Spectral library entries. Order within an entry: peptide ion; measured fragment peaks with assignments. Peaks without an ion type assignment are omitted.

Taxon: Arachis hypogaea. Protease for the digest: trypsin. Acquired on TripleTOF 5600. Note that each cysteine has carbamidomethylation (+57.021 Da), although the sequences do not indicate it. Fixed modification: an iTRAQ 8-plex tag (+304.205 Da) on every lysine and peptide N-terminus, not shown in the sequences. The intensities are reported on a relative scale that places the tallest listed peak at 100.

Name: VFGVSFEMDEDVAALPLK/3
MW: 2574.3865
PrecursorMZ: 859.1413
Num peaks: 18
305.208 30 whole tag
360.100 19 int(DED)
376.288 13 a1+
404.278 96 b1+
451.317 100 y1+
491.144 15 int(MDED)
551.346 27 b2+
564.402 34 y2+
608.367 29 b3+
661.459 52 y3+
707.431 39 b4+
776.474 13 b5-H2O+
794.464 28 b5+
916.598 20 y6+
941.521 14 b6+
1070.594 27 b7+
1201.639 24 b8+
1316.652 12 b9+
Chance of being right: 99%

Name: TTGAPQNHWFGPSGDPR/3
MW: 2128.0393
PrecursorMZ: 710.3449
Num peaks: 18
110.071 13 H immonium
175.118 14 y1+
255.150 6 y2-NH3+
272.173 100 y2+
305.209 9 whole tag
340.159 4 int(PQN)
406.253 6 b1+
635.361 16 b4+
685.323 5 y7+
832.396 6 y8+
920.910 4 b15-NH3++
974.505 16 b7+
1083.585 9 a8+
1111.589 9 b8+
1155.535 4 y10+
1297.650 8 b9+
1444.711 7 b10+
1857.865 23 b15+
Chance of being right: 99%